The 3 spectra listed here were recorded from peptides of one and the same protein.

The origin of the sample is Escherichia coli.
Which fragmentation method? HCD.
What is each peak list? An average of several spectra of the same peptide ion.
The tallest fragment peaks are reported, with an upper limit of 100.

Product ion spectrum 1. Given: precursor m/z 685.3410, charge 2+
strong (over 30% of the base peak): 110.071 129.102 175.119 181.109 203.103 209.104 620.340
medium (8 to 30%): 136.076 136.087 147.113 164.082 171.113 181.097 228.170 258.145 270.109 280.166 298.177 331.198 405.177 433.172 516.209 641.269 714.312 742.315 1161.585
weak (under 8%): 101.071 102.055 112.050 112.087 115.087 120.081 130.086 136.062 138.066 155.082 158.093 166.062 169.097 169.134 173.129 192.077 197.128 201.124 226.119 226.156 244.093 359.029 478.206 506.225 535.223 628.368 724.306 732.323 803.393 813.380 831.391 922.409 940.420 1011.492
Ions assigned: 203.10 y2; 331.20 y3; 628.37 y6; 1161.59 y11; 209.10 b2; 478.21 b5; 641.27 b6; 742.32 b7; 940.42 b9; 724.31 b7-18; 922.41 b9-18; 181.11 a2; 155.08 internal PG; 169.10 internal AP; 173.13 internal TV-28; 201.12 internal TV; 226.12 internal APG; 226.16 internal KP; 228.17 internal VK; 270.11 internal PGD; 280.17 internal PTV-18; 298.18 internal PTV; 433.17 internal PGDY; 110.07 imm H; 136.08 imm Y
Putative peptide: HAPGDYTPTVKPS
Certainty: very strong
Runners-up: -

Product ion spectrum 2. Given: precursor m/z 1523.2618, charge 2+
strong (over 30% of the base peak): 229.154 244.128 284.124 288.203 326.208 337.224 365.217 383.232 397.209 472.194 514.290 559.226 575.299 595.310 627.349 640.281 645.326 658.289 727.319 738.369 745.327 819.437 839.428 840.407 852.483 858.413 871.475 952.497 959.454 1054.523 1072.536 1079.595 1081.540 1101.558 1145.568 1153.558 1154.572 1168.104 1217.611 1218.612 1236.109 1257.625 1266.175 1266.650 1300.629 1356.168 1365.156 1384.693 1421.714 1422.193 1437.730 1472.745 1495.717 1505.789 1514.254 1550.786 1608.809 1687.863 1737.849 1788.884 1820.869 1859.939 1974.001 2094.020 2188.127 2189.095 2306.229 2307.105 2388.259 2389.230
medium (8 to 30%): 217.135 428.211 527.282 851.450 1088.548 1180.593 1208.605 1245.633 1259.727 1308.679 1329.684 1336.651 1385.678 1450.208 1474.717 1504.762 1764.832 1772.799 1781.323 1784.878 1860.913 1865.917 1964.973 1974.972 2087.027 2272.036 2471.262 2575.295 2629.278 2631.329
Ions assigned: 575.30 y5; 738.37 y6; 851.45 y7; 952.50 y8; 1081.54 y9; 1180.59 y10; 1308.68 y11; 1437.73 y12; 1550.79 y13; 1687.86 y14; 1788.88 y15; 1859.94 y16; 1974.00 y17; 2087.03 y18; 2188.13 y19; 2388.26 y21; 1356.17 y24^2+; 472.19 b4; 559.23 b5; 658.29 b6; 745.33 b7; 858.41 b8; 959.45 b9; 1072.54 b10; 1257.63 b12; 1495.72 b14; 1608.81 b15; 1737.85 b16; 1865.92 b17; 1964.97 b18; 2094.02 b19; 1154.57 b21^2+; 2471.26 b22; 1236.11 b22^2+; 1300.63 b23^2+; 1365.16 b24^2+; 1421.71 b25^2+; 1450.21 b26^2+; 640.28 b6-18; 727.32 b7-18; 840.41 b8-18; 1054.52 b10-18; 1145.57 b21-18^2+; 1514.25 prec-18^2+; 1422.19 b25^2+ iso1; 1860.91 y16 iso1; 1974.97 y17 iso1; 2189.10 y19 iso1; 2389.23 y21 iso1
Putative peptide: GNYHSVSITINATHIEQVETLYEELGK
Certainty: very strong
Runners-up: -

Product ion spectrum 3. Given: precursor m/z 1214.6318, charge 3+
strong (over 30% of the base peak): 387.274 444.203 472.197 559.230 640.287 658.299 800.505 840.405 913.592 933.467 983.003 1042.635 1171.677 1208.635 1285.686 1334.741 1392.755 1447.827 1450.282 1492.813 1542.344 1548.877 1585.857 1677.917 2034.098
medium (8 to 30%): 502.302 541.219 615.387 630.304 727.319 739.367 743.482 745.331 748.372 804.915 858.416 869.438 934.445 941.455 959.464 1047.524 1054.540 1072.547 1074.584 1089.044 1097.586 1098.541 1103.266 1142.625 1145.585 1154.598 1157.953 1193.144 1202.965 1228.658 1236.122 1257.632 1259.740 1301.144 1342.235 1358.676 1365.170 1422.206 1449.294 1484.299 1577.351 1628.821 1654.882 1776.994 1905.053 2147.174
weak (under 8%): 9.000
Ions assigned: 387.27 y3; 502.30 y4; 615.39 y5; 743.48 y6; 800.51 y7; 913.59 y8; 1042.64 y9; 1171.68 y10; 1334.74 y11; 1447.83 y12; 1548.88 y13; 1677.92 y14; 1776.99 y15; 1905.05 y16; 2034.10 y17; 2147.17 y18; 1142.63 y19^2+; 1193.14 y20^2+; 1228.66 y21^2+; 1285.69 y22^2+; 1342.24 y23^2+; 1392.76 y24^2+; 1449.29 y25^2+; 1492.81 y26^2+; 1542.34 y27^2+; 1585.86 y28^2+; 1103.27 y29^3+; 472.20 b4; 559.23 b5; 658.30 b6; 745.33 b7; 858.42 b8; 959.46 b9; 1072.55 b10; 1257.63 b12; 1358.68 b13; 748.37 b14^2+; 804.92 b15^2+; 869.44 b16^2+; 933.47 b17^2+; 983.00 b18^2+; 1047.52 b19^2+; 1154.60 b21^2+; 1236.12 b22^2+; 1365.17 b24^2+; 1484.30 y26-17^2+; 1577.35 y28-17^2+; 541.22 b5-18; 640.29 b6-18; 727.32 b7-18; 840.41 b8-18; 941.46 b9-18; 1054.54 b10-18; 739.37 b14-18^2+; 1089.04 b20-18^2+; 1145.59 b21-18^2+; 444.20 a4; 630.30 a6; 1208.64 prec-18^3+
Putative peptide: GNYHSVSITINATHIEQVETLYEELGKIDIVR
Certainty: very strong
Runners-up: -

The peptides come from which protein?
UPF0250 protein YbeD (ybeD, P0A8J4).

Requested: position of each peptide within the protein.
HAPGDYTPTVKPS (38-50), GNYHSVSITINATHIEQVETLYEELGK (53-79), GNYHSVSITINATHIEQVETLYEELGKIDIVR (53-84).

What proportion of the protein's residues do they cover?
They account for 45 of the protein's 87 residues (52%).